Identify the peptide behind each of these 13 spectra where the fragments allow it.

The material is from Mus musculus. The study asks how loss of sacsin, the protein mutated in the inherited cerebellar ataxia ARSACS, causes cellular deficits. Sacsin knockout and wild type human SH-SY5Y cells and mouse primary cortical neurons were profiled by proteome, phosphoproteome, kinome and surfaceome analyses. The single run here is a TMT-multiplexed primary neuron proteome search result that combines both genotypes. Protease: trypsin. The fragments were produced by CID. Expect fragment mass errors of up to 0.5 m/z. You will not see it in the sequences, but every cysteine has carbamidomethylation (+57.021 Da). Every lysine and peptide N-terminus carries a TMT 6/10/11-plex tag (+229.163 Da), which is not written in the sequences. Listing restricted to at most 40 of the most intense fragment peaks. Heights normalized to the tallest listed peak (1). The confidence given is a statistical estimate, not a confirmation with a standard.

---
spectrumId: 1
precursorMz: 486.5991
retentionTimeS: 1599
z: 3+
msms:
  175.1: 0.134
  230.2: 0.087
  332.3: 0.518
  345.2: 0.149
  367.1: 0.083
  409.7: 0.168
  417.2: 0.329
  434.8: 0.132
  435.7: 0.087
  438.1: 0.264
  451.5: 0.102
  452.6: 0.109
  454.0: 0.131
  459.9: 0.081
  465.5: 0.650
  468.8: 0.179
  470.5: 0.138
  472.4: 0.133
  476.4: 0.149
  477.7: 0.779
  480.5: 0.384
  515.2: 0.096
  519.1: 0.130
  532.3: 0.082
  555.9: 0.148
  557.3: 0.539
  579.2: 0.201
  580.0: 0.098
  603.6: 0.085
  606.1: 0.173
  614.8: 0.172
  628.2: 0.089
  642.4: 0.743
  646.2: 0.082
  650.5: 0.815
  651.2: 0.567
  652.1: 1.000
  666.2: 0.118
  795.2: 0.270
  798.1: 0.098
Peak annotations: [(642.4, "b7 2+"), (557.3, "y7 2+"), (332.3, "y3 2+"), (480.5, "precursor-H2O 3+"), (795.2, "b5"), (579.2, "b3"), (345.2, "b1"), (175.1, "y1"), (666.2, "b4"), (580.0, "b3 iso1"), (515.2, "y2-NH3"), (532.3, "y2")]
Rank 1: DAYSEMKR (98%)

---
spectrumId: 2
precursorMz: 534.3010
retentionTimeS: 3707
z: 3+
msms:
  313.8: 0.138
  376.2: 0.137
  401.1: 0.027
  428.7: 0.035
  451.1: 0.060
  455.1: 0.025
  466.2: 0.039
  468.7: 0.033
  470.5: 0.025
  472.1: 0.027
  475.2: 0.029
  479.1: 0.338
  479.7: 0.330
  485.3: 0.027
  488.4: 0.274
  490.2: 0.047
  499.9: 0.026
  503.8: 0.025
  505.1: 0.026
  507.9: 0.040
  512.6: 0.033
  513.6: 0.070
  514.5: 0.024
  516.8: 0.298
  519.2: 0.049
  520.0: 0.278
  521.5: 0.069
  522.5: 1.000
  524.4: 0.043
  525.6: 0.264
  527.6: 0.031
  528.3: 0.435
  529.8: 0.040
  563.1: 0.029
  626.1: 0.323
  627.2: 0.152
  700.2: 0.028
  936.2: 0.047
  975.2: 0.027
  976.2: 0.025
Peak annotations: [(528.3, "precursor-H2O 3+"), (479.1, "b7-H2O 2+"), (626.1, "y5"), (488.4, "b7 2+"), (627.2, "y5 iso1"), (313.8, "y5 2+"), (451.1, "y8 2+"), (490.2, "b2"), (507.9, "y9 2+"), (401.1, "y3")]
Rank 1: FLPISSTPQPER (90%)

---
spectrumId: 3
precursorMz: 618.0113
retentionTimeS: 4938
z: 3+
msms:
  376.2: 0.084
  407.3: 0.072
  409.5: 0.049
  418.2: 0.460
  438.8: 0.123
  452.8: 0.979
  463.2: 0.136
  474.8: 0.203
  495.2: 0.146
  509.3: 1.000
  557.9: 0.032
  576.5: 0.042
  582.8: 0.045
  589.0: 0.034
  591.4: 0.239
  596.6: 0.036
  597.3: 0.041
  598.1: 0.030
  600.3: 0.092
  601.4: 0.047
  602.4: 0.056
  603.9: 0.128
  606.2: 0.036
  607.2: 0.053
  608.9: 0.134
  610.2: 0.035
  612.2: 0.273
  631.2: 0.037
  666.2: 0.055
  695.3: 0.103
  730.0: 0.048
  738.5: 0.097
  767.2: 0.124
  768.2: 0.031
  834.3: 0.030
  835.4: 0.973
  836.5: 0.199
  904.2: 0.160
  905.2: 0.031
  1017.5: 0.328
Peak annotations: [(509.3, "b6 2+"), (452.8, "b5 2+"), (835.4, "y5"), (418.2, "y5 2+"), (1017.5, "b6"), (612.2, "precursor-H2O 3+"), (591.4, "y3"), (474.8, "y6 2+"), (836.5, "y5 iso1"), (904.2, "b5"), (463.2, "y2"), (767.2, "b4"), (695.3, "b9 2+"), (738.5, "y4"), (376.2, "y1"), (607.2, "b3"), (730.0, "b10-H2O 2+"), (631.2, "b8 2+"), (557.9, "b7 2+"), (768.2, "b4 iso1"), (905.2, "b5 iso1")]
Rank 1: ITYCHLPFQSK (99%)

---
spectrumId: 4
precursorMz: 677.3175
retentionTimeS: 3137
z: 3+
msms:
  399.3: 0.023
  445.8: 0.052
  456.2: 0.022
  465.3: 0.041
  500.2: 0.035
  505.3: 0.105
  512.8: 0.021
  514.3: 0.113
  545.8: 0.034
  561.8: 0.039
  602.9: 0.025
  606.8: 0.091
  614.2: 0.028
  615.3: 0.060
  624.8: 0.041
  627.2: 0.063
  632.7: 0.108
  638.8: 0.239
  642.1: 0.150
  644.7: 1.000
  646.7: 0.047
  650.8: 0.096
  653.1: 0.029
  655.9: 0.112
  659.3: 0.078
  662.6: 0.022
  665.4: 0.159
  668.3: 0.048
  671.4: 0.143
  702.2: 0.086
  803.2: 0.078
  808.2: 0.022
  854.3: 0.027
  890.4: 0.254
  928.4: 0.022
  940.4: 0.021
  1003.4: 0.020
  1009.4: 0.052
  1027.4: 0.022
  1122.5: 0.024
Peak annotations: [(644.7, "precursor-H3PO4 3+"), (890.4, "y8"), (671.4, "precursor-H2O 3+"), (514.3, "b3-H3PO4 or b7 2+"), (655.9, "b10-H2O 2+"), (702.2, "y6"), (659.3, "b11-H3PO4 2+"), (803.2, "y7"), (615.3, "y5"), (445.8, "y8 2+"), (1009.4, "b7-H2O"), (561.8, "b8-H2O 2+"), (500.2, "y4"), (545.8, "y10 2+"), (614.2, "b9 2+"), (602.9, "y11 2+"), (1122.5, "b8-H2O"), (399.3, "y3"), (928.4, "b15 2+"), (1027.4, "b7"), (940.4, "b6"), (1003.4, "y9")]
Rank 1: SQS[Phospho]LTNSLSTSDTSHR (55%) / S[Phospho]QSLTNSLSTSDTSHR (35%) / SQSLT[Phospho]NSLSTSDTSHR (10%)
Localization is not certain.

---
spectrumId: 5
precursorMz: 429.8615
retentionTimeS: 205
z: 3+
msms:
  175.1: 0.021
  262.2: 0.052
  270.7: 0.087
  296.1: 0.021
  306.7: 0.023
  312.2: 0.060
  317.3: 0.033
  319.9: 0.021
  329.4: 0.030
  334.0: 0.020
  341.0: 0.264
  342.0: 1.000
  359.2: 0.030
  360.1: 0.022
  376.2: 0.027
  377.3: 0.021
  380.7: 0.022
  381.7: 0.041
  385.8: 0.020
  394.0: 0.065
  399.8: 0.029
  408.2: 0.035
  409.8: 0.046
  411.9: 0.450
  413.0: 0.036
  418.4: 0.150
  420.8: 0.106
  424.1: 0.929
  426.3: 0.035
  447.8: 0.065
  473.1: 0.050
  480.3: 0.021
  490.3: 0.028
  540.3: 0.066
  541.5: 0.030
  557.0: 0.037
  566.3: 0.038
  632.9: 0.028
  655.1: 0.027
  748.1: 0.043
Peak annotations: [(424.1, "precursor-H2O 3+"), (270.7, "y4 2+"), (540.3, "y4"), (312.2, "y2"), (426.3, "y3"), (359.2, "b1"), (541.5, "y4 iso1"), (175.1, "y1")]
Rank 1: ENCDNNHR (99%)

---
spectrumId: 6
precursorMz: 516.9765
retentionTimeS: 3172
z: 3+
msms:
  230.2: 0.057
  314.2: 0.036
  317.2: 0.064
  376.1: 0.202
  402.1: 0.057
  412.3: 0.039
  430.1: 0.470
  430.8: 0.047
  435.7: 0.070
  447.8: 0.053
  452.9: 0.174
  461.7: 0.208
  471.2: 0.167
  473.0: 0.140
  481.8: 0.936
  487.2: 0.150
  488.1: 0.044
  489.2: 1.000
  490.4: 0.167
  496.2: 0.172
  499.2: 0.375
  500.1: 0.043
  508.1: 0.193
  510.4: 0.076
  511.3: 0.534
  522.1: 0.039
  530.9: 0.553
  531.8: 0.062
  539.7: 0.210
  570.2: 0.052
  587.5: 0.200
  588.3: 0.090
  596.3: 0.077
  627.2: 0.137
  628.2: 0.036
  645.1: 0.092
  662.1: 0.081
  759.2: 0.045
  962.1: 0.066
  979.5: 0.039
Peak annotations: [(511.3, "precursor-H2O 3+"), (539.7, "y10 2+"), (461.7, "y8 2+"), (508.1, "y4-H2O"), (471.2, "b3"), (627.2, "b5"), (570.2, "b4"), (979.5, "y9"), (628.2, "b5 iso1")]
Rank 1: GLAVGIALVMYGR (35%)

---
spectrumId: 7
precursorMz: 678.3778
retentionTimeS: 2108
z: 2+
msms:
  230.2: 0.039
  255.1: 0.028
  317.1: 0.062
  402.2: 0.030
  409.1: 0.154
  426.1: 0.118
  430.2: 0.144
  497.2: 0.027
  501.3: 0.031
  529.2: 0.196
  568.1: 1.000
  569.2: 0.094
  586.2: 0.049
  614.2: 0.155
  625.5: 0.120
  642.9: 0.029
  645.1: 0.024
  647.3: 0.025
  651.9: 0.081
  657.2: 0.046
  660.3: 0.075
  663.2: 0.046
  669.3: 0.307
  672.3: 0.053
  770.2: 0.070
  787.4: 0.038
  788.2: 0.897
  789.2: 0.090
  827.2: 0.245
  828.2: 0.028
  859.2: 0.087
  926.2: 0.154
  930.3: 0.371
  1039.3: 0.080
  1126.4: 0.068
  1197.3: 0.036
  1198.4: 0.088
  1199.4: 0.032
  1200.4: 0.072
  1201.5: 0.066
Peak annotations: [(568.1, "y6"), (788.2, "b6"), (930.3, "b8"), (669.3, "precursor-H2O 2+"), (827.2, "y9"), (529.2, "b3"), (926.2, "y10"), (409.1, "y4-NH3"), (430.2, "b2"), (426.1, "y4"), (569.2, "y6 iso1"), (789.2, "b6 iso1"), (859.2, "b7"), (1039.3, "y11"), (317.1, "b1"), (586.2, "b4"), (501.3, "a3"), (402.2, "a2"), (828.2, "y9 iso1"), (497.2, "y5")]
Rank 1: SLVGSDAAPGPR (99%)

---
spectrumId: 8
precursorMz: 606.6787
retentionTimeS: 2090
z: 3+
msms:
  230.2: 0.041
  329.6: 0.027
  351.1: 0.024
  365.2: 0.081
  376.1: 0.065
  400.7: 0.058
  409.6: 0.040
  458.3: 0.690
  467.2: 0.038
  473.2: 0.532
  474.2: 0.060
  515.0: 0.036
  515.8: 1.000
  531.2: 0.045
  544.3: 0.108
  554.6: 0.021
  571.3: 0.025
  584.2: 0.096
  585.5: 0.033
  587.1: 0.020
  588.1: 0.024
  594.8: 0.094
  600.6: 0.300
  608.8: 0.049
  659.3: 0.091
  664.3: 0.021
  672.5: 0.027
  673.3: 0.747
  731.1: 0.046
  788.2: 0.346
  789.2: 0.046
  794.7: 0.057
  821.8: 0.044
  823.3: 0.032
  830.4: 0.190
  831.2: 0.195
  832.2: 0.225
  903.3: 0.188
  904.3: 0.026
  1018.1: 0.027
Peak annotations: [(515.8, "b6 2+"), (673.3, "b9 2+"), (458.3, "b5 2+"), (473.2, "y2"), (788.2, "y5"), (600.6, "precursor-H2O 3+"), (903.3, "y6"), (544.3, "b7 2+"), (584.2, "y3-H2O"), (365.2, "b3 2+"), (376.1, "y1"), (474.2, "y2 iso1"), (400.7, "b4 2+"), (608.8, "b8 2+"), (731.1, "y4"), (789.2, "y5 iso1"), (329.6, "b2 2+"), (904.3, "y6 iso1"), (664.3, "b9-H2O 2+"), (587.1, "b1")]
Rank 1: KAAADDGEEPK (99%)

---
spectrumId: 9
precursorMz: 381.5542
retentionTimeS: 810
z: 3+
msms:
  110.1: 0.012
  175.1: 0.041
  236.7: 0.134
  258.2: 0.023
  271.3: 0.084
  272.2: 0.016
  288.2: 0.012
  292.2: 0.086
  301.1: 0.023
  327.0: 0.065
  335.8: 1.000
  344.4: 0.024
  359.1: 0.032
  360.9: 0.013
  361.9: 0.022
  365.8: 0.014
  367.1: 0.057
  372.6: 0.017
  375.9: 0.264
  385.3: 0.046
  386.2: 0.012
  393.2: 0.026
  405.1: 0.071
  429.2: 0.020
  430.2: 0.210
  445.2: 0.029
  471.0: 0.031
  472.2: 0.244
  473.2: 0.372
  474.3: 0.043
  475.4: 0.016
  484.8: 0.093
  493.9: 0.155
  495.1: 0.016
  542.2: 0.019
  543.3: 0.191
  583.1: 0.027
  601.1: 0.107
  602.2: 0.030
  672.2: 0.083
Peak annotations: [(335.8, "y5 2+"), (473.2, "b2"), (375.9, "precursor-H2O 3+"), (484.8, "b6 2+"), (271.3, "y4 2+ or y2-NH3"), (385.3, "y3"), (474.3, "b2 iso1"), (175.1, "y1"), (445.2, "a2"), (386.2, "y3 iso1")]
Rank 1: NEERPLR (99%)

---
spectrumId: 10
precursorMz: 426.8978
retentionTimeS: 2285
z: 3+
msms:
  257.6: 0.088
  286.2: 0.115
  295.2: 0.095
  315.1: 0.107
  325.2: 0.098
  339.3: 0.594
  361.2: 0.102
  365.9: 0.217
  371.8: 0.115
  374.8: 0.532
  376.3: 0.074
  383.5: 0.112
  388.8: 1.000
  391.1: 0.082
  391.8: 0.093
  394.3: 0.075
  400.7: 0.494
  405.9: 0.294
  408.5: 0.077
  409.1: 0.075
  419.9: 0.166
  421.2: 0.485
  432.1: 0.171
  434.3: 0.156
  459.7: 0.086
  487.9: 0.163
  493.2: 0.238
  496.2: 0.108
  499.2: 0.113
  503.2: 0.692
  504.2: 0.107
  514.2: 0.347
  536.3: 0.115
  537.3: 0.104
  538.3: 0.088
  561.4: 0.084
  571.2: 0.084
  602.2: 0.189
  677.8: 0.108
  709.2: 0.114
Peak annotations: [(388.8, "b4 2+"), (503.2, "y5"), (339.3, "b3 2+"), (421.2, "precursor-H2O 3+"), (514.2, "b2"), (602.2, "y6"), (432.1, "y4"), (383.5, "y7 2+"), (496.2, "b2-H2O"), (504.2, "y5 iso1"), (361.2, "y3"), (257.6, "b2 2+"), (459.7, "b6 2+")]
Rank 1: FHYVAAGER (99%)

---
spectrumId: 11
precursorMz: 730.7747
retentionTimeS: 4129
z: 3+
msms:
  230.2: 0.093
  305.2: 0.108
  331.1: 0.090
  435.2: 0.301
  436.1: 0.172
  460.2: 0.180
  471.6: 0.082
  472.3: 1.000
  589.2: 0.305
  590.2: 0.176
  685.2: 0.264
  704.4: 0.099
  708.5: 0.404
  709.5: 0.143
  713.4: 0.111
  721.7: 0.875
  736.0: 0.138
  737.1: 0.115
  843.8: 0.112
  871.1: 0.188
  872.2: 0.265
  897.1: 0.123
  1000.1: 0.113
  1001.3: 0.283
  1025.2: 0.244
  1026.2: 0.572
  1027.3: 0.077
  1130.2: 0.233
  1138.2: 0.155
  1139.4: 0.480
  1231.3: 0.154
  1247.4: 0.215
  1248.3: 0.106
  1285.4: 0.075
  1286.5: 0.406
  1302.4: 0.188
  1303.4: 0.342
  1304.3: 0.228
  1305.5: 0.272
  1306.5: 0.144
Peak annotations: [(472.3, "b4 2+"), (843.8, "b11 2+")]
Rank 1: QKIDPEVSAFLQK (85%)

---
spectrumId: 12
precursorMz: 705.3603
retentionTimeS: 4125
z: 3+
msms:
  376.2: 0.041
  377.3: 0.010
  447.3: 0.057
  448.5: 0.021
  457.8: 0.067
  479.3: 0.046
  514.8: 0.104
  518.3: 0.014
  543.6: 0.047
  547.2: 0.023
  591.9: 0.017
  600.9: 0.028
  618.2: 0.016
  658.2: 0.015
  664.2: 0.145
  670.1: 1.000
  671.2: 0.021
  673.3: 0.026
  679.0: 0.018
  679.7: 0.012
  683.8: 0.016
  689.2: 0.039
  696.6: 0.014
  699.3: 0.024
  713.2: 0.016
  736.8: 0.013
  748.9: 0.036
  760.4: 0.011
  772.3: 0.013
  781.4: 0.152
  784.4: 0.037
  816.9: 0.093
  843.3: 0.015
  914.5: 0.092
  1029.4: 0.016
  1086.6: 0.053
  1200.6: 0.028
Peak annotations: [(514.8, "b10 2+ or y11 2+"), (914.5, "y10"), (457.8, "y10 2+"), (1086.6, "y12"), (479.3, "b9 2+"), (689.2, "y7"), (784.4, "b17 2+"), (748.9, "b16 2+"), (1200.6, "b12"), (600.9, "b12 2+"), (547.2, "y5")]
Rank 1: AVSVGEAGGAGDPGAAAGDSLR (90%)

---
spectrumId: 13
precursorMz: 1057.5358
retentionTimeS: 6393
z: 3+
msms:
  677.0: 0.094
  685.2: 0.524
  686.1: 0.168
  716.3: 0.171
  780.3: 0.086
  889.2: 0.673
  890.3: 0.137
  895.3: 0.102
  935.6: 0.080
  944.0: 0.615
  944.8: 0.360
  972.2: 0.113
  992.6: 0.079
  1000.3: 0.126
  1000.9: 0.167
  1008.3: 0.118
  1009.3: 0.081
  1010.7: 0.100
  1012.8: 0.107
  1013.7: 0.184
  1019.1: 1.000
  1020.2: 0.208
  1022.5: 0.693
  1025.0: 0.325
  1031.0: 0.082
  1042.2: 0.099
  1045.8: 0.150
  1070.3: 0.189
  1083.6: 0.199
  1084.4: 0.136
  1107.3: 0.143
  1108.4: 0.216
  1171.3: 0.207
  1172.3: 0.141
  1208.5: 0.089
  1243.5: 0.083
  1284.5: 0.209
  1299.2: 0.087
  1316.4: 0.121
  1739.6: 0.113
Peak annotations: [(889.2, "y6"), (944.0, "b15 2+"), (685.2, "b4"), (1025.0, "precursor-H3PO4 3+"), (1284.5, "b22-H3PO4 2+ or y9"), (1171.3, "y8"), (1070.3, "y7"), (716.3, "y10 2+"), (686.1, "b4 iso1"), (1000.9, "b16 2+"), (1172.3, "y8 iso1"), (890.3, "y6 iso1"), (1008.3, "b7"), (1739.6, "b14"), (972.2, "y7-H3PO4"), (895.3, "b6"), (1208.5, "b9"), (780.3, "y11 2+"), (1243.5, "y20 2+"), (1009.3, "b7 iso1")]
Rank 1: ENVIPLLVTSNSDQFLTT[Phospho]PDGDEK (90%) / ENVIPLLVTSNSDQFLT[Phospho]TPDGDEK (5%)
Localization is not certain.